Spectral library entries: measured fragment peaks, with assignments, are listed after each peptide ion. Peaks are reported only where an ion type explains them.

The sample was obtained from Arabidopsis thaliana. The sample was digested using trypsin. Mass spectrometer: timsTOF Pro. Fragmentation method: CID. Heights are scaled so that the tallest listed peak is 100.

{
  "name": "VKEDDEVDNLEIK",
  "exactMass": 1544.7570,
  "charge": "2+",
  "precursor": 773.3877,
  "m_z": [472.248, 587.276, 616.381, 716.326, 731.403, 930.419, 959.527, 1074.544, 1189.571, 1286.587, 1318.619, 1446.717, 1545.787],
  "I": [1, 2, 1, 2, 1, 3, 1, 1, 3, 2, 5, 16, 100],
  "ion": ["b4", "b5", "y5", "b6", "y6", "b8", "y8", "y9", "y10", "b11", "y11", "y12", "precursor"]
}
How sure: confident